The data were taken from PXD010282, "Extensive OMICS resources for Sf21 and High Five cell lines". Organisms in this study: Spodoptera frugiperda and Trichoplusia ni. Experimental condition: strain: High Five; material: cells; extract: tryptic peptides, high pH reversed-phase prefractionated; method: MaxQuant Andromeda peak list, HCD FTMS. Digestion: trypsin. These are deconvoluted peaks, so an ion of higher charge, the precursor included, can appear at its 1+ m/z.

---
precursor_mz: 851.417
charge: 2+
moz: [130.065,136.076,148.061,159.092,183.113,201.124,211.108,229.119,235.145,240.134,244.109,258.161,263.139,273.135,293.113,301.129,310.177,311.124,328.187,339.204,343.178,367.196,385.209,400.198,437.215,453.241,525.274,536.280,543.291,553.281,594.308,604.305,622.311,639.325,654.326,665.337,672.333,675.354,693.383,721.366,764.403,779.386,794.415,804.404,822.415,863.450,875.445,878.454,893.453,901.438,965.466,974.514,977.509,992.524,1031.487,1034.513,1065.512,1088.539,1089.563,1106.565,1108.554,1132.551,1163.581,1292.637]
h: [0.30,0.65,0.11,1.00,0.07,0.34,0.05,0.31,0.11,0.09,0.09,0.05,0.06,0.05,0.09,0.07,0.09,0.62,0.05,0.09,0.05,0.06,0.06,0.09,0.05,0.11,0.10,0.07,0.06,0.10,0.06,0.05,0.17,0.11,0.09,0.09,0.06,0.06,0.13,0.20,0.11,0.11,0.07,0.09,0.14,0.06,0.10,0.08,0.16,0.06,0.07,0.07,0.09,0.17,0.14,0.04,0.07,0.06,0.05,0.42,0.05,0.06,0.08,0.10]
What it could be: {"EVVGWT(-h2o)PAAVNWVYE": "70%", "none of these": "30%"}
Matched peaks: 148.061 = y1, 311.124 = y2, 229.119 = b2, 328.187 = b3, 385.209 = b4, 654.326 = b6, 822.415 = b8, 893.453 = b9, 992.524 = b10, 1106.565 = b11, 1292.637 = b12, 293.113 = y2-H2O, 1031.487 = y9-NH3, 211.108 = b2-H2O, 310.177 = b3-H2O, 367.196 = b4-H2O, 553.281 = b5-H2O, 804.404 = b8-H2O, 875.445 = b9-H2O, 974.514 = b10-H2O, 201.124 = a2, 235.145 = internal-VY-CO, 240.134 = internal-PAA, 244.109 = internal-GW, 263.139 = internal-VY, 273.135 = internal-NW-CO, 301.129 = internal-NW, 339.204 = internal-PAAV, 343.178 = internal-VGW, 400.198 = internal-VNW, 639.325 = internal-PAAVNW, 136.076 = imm. Y, 159.092 = imm. W